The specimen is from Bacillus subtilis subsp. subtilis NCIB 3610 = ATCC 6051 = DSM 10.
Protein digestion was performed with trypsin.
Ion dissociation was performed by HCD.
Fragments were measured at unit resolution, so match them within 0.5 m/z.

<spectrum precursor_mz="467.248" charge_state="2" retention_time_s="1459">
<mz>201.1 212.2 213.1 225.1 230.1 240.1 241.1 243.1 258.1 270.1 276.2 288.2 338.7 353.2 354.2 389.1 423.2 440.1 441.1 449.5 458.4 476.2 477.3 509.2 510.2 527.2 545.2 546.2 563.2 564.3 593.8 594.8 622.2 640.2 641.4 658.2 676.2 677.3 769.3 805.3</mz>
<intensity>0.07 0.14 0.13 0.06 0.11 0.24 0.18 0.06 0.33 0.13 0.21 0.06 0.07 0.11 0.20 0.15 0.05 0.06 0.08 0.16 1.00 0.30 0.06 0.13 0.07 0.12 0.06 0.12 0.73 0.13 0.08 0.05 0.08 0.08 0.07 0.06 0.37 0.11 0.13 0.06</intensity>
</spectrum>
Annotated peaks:
* 276.2 = y2
* 389.1 = y3
* 476.2 = y4
* 563.2 = y5
* 676.2 = y6
* 338.7 = y6++
* 805.3 = y7
* 258.1 = b2
* 546.2 = y5-NH3
* 240.1 = b2-H2O
* 353.2 = b3-H2O
* 354.2 = b3-NH3
* 440.1 = b4-H2O
* 441.1 = b4-NH3
* 527.2 = b5-H2O
* 640.2 = b6-H2O
* 769.3 = b7-H2O
* 230.1 = a2
* 458.4 = prec-H2O++
* 477.3 = y4 iso1
* 564.3 = y5 iso1
* 677.3 = y6 iso1
Candidate sequences: {"QELSSLEK": "high"}
Elemental formula: C39H68N10O16 | Calculated mass: 932.4815 Da | Bond coverage: 6 of 7 | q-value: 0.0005 | Source protein: Iron-uptake system-binding protein (feuA, P40409) | Location: 234-241 | Measured neutral mass: 932.481 Da | Termini: one end was not made by the enzyme | Stretches of unproven order: E7-K8